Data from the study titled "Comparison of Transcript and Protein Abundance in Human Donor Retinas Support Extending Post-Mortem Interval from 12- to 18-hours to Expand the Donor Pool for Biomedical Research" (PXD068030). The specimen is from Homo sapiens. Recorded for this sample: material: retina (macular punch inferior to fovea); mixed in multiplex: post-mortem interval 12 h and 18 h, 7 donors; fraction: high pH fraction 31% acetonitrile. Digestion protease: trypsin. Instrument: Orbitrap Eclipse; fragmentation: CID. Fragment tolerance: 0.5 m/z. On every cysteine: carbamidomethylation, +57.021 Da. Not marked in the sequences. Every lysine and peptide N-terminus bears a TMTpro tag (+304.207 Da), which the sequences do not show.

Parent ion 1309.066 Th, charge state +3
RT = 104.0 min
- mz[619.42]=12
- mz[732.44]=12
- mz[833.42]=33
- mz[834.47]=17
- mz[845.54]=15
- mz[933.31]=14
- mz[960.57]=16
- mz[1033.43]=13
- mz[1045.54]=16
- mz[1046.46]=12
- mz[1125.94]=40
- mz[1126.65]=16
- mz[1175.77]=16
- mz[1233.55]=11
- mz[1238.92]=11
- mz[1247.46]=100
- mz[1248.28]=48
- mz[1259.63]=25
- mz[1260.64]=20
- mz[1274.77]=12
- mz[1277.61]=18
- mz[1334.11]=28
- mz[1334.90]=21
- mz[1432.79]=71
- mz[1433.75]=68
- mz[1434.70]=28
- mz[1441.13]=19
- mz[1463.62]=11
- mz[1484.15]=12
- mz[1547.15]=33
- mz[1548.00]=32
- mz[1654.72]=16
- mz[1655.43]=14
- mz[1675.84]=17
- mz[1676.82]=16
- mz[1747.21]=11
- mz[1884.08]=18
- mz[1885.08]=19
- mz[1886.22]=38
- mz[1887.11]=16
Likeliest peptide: ELASQPDVDGFLVGGASLKPEFVDIIN(-nh3)AK (70%); another sequence or form (30%)
Observed mass: 3924.176 Da
Peak identities:
  619.42 y3
  732.44 y4
  845.54 y5
  960.57 y6
  1432.79 y10
  933.31 y11²⁺
  1033.43 y13²⁺
  1125.94 y16²⁺
  1334.11 y20²⁺
  1441.13 y22²⁺
  1547.15 y24²⁺
  1654.72 y26²⁺
  833.42 b5
  1045.54 b7
  1259.63 b9
  1463.62 b11
  1675.84 b13
  1247.46 b19²⁺
  1126.65 b8-H2O
  834.47 b5 M+1
  1046.46 b7 M+1
  1260.64 b9 M+1
  1676.82 b13 M+1